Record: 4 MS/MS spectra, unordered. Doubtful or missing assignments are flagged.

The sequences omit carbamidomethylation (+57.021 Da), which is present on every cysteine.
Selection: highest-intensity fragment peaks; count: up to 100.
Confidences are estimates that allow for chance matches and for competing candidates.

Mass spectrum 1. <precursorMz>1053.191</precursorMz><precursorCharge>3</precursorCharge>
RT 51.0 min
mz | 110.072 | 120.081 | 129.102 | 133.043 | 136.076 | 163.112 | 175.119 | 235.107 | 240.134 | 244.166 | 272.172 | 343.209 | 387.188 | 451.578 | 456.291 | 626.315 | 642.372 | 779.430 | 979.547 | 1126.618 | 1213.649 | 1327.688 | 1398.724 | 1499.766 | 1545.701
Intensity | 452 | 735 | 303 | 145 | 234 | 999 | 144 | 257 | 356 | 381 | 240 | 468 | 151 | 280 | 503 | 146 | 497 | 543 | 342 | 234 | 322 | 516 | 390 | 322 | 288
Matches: {"(-17.03)-QKTGLDSPTGIDFSDITANSFTVHWIAPR": 0.99}
Source protein: Fibronectin (FN1, Q28377); Position in protein: 1445-1473
Ion assignments: 175.119 [y1], 272.172 [y2], 343.209 [y3], 456.291 [y4], 642.372 [y5], 779.430 [y6], 979.547 [y8], 1126.618 [y9], 1213.649 [y10], 1327.688 [y11], 1398.724 [y12], 1499.766 [y13], 240.134 [b2], 626.315 [b6], 1545.701 [b15], 235.107 [internal FS], 387.188 [internal TGLD], 110.072 [Imm-H], 120.081 [Imm-F]

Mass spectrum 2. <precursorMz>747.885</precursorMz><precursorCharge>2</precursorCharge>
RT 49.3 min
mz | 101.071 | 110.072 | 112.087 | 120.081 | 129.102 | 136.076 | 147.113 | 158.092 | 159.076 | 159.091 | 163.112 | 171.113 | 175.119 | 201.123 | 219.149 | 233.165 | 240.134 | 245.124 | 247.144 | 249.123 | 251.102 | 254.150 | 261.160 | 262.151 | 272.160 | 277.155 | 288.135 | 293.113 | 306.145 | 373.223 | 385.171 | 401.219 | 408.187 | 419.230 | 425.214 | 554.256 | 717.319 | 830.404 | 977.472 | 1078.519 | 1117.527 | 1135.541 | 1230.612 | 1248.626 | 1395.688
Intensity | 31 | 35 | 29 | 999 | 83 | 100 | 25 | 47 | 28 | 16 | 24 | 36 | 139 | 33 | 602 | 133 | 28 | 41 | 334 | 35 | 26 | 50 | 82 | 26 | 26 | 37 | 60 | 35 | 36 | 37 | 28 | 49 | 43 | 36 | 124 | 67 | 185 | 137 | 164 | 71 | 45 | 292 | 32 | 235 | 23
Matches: unassigned

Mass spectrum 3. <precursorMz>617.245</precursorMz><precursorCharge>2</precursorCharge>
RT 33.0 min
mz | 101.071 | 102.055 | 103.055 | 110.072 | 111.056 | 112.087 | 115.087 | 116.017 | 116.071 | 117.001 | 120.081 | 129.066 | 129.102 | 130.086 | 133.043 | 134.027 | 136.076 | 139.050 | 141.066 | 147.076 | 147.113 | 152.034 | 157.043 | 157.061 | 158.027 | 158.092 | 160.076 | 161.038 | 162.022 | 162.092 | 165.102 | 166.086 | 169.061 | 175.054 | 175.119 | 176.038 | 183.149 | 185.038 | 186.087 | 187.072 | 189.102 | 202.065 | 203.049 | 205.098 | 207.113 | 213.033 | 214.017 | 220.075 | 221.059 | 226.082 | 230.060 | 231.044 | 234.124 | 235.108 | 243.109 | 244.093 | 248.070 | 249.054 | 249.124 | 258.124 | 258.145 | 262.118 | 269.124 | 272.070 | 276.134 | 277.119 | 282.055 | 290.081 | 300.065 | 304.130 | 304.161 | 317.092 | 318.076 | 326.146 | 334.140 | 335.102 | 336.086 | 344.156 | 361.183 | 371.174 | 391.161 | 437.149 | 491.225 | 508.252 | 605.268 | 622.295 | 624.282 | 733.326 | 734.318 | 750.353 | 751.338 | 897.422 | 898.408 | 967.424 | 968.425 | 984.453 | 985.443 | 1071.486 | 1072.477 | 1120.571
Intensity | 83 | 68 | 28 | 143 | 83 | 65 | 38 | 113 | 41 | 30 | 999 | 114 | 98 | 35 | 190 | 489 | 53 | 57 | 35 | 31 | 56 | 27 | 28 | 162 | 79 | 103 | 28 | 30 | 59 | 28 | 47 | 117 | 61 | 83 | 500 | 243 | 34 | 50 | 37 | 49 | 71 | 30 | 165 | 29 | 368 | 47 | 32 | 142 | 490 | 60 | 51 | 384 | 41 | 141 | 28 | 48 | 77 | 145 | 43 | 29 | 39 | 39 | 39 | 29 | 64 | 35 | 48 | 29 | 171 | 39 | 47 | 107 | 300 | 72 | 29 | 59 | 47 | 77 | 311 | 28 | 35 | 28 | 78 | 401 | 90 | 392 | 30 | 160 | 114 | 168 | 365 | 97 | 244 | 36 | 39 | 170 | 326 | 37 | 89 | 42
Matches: no peptide assigned
A peptide near this m/z would explain some peaks: CSSFQNFGER/2 at m/z 616.26, with 175.119 [y1], 248.070 [b2], 304.161 [y2], 335.102 [b3], 361.183 [y3], 508.252 [y4], 622.295 [y5], 750.353 [y6], 897.422 [y7], 984.453 [y8], 1071.486 [y9]

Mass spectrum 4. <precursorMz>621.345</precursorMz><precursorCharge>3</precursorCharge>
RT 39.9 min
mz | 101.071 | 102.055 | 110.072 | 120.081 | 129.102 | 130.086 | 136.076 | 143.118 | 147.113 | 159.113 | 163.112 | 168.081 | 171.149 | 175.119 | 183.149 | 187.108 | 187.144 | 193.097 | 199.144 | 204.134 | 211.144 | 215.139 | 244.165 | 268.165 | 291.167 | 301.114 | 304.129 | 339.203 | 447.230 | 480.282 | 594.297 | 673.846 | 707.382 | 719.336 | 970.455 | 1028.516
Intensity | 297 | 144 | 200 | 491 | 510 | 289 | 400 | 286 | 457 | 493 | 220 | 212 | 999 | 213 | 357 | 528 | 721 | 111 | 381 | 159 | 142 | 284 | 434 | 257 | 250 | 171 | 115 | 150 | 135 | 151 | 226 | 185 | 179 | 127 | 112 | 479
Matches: not identified

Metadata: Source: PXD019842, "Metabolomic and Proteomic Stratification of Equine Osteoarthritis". Source organism: Equus caballus. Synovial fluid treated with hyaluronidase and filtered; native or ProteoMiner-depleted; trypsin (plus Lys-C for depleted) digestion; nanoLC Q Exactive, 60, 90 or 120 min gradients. Peptides were generated by digestion with trypsin. Data were collected on Q Exactive.